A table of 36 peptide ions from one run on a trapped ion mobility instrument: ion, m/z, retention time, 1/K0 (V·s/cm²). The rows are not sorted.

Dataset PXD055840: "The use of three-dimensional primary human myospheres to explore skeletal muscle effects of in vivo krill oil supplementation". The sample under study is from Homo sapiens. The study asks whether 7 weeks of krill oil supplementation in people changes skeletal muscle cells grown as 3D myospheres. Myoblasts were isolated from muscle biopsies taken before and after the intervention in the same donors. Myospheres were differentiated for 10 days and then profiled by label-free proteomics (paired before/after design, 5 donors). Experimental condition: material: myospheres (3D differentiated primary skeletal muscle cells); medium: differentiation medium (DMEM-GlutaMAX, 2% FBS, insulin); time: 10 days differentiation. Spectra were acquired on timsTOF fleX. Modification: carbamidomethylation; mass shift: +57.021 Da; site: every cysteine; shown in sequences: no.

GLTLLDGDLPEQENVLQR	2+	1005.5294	35.2	1.161
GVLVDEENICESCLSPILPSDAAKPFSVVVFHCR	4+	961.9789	37.8	1.110
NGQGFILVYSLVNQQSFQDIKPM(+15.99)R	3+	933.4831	39.3	1.080
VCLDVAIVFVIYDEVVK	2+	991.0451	42.1	1.263
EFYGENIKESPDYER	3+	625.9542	19.9	0.863
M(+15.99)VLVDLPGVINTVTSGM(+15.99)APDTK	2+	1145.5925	38.8	1.253
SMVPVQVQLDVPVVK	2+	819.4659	34.8	1.057
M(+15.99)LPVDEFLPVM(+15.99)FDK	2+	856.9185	39.3	1.063
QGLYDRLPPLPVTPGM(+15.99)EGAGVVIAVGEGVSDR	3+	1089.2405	37.9	1.071
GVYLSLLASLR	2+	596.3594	39.5	0.937
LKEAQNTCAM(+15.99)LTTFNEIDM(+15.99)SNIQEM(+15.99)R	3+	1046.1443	26.3	1.036
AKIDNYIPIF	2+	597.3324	36.5	0.886
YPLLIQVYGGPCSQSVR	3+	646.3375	34.5	0.909
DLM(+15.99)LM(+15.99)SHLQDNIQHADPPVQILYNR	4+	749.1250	31.9	0.963
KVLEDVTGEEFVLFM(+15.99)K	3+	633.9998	33.2	0.896
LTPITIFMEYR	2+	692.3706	40.6	0.954
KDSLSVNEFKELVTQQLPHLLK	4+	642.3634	37.9	0.890
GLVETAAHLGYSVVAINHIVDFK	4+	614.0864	39.4	0.860
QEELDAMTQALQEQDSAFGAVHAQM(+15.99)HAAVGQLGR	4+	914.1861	32.9	1.078
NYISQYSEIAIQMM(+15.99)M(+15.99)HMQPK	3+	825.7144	38.3	1.044
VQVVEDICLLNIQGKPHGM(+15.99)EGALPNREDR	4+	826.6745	27.9	1.052
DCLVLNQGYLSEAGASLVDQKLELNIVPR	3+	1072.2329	41.2	1.125
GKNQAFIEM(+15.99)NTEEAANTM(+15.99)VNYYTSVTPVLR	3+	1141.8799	31.5	1.100
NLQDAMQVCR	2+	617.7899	19.9	0.886
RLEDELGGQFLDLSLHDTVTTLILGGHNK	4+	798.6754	41.4	1.033
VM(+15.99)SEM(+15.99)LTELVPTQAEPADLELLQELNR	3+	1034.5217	41.6	1.082
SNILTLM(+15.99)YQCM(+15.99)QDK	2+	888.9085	26.3	1.064
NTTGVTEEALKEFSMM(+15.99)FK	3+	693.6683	40.9	0.934
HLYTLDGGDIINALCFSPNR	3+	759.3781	37.0	0.971
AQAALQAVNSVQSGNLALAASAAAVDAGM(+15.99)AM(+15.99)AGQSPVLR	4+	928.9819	38.3	1.149
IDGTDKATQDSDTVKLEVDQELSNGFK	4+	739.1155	30.5	0.961
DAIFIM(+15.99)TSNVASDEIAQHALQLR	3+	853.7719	36.5	1.071
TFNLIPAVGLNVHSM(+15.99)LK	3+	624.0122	34.1	0.924
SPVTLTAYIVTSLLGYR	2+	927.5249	42.1	1.196
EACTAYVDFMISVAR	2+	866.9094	38.5	1.129
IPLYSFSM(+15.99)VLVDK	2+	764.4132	37.0	1.032